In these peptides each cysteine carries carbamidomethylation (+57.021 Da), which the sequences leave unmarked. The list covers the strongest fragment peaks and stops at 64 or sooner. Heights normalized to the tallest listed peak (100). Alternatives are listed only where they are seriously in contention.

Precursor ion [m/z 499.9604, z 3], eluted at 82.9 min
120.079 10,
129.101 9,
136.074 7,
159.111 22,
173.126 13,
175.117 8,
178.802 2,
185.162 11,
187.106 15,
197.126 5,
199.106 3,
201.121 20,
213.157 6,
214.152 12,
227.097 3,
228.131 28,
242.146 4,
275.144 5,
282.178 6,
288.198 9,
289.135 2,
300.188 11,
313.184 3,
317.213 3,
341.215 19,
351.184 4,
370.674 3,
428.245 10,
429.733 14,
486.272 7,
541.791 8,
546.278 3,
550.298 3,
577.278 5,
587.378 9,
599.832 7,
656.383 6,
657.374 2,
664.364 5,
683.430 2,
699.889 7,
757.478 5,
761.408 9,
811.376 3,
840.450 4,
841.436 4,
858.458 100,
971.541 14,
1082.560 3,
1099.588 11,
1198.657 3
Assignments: 159.111 -> a2; 173.126 -> internal SL-CO; 175.117 -> y1; 185.162 -> internal LV-CO; 187.106 -> b2; 201.121 -> internal SL; 213.157 -> internal LV; 214.152 -> internal QI-CO; 228.131 -> internal VQ; 242.146 -> internal QI; 282.178 -> b3-H2O; 288.198 -> y2; 300.188 -> b3; 313.184 -> internal PSK; 341.215 -> internal LVQ; 428.245 -> internal SLVQ; 429.733 -> y7++; 486.272 -> y8++; 541.791 -> y9-NH3++; 546.278 -> y4; 550.298 -> y9++; 599.832 -> y10++; 656.383 -> y11++; 699.889 -> y12++; 761.408 -> y6; 840.450 -> y7-H2O; 841.436 -> y7-NH3; 858.458 -> y7; 971.541 -> y8; 1082.560 -> y9-NH3; 1099.588 -> y9; 1198.657 -> y10
Top hit: VSLVQIPSKEELR
Assignment confidence: confident, 99%
Elemental formula: C66H116N18O21; Theoretical neutral mass: 1496.8562 Da; Share of listed intensity explained: 82%; Bond coverage: 10 of 12; Observed mass: 1496.859 Da; Order not shown by the fragments: S8-K9

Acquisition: The sample: organism: Nicotiana benthamiana. Enzyme: trypsin. For these measurements the instrument was Orbitrap Exploris 480 and fragmentation was done by HCD.